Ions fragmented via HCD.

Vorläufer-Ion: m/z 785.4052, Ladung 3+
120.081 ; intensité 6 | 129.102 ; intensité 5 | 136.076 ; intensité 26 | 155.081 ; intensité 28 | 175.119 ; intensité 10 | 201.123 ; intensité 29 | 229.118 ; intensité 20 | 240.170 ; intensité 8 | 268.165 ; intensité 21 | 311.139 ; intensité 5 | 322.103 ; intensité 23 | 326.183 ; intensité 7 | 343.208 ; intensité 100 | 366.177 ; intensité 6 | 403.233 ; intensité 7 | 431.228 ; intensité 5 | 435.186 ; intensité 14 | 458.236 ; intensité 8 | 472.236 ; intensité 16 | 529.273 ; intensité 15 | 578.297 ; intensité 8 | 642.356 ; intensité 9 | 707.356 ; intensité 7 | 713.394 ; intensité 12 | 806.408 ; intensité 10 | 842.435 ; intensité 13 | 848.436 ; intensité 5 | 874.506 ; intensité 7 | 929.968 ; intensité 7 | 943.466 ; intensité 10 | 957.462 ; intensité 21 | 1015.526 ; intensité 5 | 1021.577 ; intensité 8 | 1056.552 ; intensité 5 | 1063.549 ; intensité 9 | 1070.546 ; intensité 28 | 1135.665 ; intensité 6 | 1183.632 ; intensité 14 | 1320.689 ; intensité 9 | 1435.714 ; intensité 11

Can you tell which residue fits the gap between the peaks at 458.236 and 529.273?
With a residue mass of 71.037, alanine (A) matches the gap of 71.037.

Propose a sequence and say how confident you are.
1. VEPGIYFIDHLLDEALADPAR, 99%

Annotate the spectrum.
120.081 [immonium F], 136.076 [immonium Y], 155.081 [int PG], 175.119 [y1], 201.123 [a2], 229.118 [b2], 268.165 [int PGI], 311.139 [int YF], 326.183 [y3-17], 343.208 [y3], 366.177 [int IDH], 431.228 [int PGIY], 458.236 [y4], 529.273 [y5], 578.297 [int PGIYF], 642.356 [y6], 713.394 [y7], 806.408 [b7], 842.435 [y8], 848.436 [y15^2+], 929.968 [y16^2+], 957.462 [y9], 1063.549 [y19^2+], 1070.546 [y10], 1183.632 [y11], 1320.689 [y12], 1435.714 [y13]

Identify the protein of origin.
Xaa-Pro dipeptidase (PEPD, P12955), residues 411 to 431.

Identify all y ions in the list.
y1, y3, y4, y5, y6, y7, y8, y9, y10, y11, y12, y13, y15, y16 and y19.

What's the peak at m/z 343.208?
m/z 343.208 is due to y3, that is, the last 3 residues (PAR), charge 1+.